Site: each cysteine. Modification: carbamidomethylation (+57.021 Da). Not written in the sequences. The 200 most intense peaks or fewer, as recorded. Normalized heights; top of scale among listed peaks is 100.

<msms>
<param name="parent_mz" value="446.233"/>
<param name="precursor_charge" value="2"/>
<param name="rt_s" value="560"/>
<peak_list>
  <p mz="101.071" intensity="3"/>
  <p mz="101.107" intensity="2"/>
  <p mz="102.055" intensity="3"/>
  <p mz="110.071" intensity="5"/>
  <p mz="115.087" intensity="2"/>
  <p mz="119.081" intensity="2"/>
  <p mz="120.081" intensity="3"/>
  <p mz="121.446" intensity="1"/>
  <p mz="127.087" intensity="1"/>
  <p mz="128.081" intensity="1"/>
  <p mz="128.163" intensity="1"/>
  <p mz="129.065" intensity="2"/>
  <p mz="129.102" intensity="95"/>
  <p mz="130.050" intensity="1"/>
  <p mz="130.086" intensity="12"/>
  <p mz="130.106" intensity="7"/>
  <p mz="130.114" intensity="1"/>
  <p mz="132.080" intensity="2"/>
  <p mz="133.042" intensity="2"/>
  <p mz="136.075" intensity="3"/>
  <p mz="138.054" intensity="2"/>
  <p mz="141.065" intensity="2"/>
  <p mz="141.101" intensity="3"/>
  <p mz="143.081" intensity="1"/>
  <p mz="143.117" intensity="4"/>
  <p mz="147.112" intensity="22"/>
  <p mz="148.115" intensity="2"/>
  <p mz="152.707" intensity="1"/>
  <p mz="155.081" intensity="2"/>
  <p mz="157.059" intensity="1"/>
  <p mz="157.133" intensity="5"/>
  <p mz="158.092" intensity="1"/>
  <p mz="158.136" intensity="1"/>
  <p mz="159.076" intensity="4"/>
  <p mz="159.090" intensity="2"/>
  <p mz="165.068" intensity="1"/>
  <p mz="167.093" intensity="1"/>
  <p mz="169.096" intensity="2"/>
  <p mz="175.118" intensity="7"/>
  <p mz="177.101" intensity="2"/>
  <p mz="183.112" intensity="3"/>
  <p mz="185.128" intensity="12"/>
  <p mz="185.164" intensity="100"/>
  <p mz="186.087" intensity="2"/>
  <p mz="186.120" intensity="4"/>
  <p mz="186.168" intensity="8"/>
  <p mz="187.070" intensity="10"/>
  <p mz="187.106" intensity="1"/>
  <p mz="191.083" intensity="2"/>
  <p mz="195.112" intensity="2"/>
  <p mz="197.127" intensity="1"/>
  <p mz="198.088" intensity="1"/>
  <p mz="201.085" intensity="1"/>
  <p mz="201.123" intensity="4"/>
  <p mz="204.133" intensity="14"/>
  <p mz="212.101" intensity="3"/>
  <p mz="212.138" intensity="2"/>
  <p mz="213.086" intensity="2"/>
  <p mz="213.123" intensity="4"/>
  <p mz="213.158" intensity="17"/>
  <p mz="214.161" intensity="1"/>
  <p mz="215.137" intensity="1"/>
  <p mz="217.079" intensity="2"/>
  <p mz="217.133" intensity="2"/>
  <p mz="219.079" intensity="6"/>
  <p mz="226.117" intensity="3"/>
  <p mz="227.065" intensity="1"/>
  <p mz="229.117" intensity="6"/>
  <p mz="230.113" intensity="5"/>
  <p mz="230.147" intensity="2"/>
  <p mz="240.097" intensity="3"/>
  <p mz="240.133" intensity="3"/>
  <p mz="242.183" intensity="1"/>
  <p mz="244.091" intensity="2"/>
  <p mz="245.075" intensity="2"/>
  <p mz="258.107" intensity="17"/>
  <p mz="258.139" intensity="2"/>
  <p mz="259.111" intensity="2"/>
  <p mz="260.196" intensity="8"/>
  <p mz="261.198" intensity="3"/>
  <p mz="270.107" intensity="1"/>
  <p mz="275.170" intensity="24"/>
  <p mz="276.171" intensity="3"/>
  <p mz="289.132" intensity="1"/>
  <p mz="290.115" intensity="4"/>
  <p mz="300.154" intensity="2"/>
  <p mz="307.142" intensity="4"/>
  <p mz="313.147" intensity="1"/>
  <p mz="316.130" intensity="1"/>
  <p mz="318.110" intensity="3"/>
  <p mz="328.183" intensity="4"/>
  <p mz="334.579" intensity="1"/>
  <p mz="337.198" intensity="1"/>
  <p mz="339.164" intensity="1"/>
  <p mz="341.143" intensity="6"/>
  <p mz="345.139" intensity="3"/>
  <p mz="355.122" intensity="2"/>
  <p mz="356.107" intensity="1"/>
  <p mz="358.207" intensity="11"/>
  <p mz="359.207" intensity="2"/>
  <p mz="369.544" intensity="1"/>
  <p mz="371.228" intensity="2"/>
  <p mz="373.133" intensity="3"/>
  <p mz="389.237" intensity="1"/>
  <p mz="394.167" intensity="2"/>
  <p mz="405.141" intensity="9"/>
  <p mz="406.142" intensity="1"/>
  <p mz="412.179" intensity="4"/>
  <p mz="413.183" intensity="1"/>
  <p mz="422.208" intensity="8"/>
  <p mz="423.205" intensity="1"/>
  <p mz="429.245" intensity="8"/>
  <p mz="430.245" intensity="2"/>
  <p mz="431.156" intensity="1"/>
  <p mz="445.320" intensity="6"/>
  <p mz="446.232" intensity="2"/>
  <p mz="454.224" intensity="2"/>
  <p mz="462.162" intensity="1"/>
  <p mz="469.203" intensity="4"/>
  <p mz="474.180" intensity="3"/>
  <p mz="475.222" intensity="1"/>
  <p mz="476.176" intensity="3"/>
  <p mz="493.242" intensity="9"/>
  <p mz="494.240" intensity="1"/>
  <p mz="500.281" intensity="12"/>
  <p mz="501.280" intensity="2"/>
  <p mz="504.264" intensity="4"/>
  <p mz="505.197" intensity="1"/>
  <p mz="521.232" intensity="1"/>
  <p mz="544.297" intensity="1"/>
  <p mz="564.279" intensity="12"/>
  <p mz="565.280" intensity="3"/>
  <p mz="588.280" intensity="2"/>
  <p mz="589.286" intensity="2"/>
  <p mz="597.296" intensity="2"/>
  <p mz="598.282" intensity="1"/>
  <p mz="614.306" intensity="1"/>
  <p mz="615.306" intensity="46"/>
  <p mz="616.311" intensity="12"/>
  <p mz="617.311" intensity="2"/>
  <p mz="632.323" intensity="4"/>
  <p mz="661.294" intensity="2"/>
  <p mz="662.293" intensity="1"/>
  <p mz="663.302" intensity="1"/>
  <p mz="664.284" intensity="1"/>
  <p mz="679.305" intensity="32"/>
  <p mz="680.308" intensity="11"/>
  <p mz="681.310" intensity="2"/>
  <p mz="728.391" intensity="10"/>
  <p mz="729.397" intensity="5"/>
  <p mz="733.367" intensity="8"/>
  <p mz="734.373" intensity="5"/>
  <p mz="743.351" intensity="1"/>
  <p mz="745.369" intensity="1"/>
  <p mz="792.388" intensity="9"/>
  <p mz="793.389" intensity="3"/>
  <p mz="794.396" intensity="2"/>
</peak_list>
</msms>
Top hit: VLDAAM[Oxidation]AGK
Chance of being right: 0.99
Mods: oxidation on M6
Calculated monoisotopic mass: 890.4532 Da
Intensity explained: 66%
Cleavages seen: 8 of 8
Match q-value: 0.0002
Precursor neutral mass: 890.451 Da
Order not fixed by the main ion series: none
Fragment assignments: 101.107: imm(K) | 129.102: y1-H2O+ | 130.086: y1-NH3+ | 130.106: y1-H2O+ M+1 | 147.112: y1+ | 148.115: y1+ M+1 | 185.164: a2+ | 186.168: a2+ M+1 | 187.106: y2-NH3+ | 204.133: y2+ | 213.158: b2+ | 214.161: b2+ M+1 | 258.107: internal DAA | 259.111: internal DAA M+1 | 275.170: y3+ | 276.171: y3+ M+1 | 290.115: internal AAM[Oxidation] | 300.154: internal LDA | 328.183: b3+ | 358.207: y4-CH4SO+ | 405.141: internal DAAM[Oxidation] | 406.142: internal DAAM[Oxidation] M+1 | 422.208: y4+ | 429.245: y5-CH4SO+ | 430.245: y5-CH4SO+ M+1 | 446.232: prec++ | 493.242: y5+ | 500.281: y6-CH4SO+ | 501.280: y6-CH4SO+ M+1 | 564.279: y6+ | 565.280: y6+ M+1 | 615.306: y7-CH4SO+ | 616.311: y7-CH4SO+ M+1 | 617.311: y7-CH4SO+ M+2 | 661.294: y7-H2O+ | 662.293: y7-H2O+ M+1 | 679.305: y7+ | 680.308: y7+ M+1 | 681.310: y7+ M+2 | 728.391: y8-CH4SO+ | 729.397: y8-CH4SO+ M+1 | 792.388: y8+ | 793.389: y8+ M+1 | 794.396: y8+ M+2

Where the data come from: enzyme=trypsin. The fragmentation method was HCD, and the measurements were made on Q Exactive HF.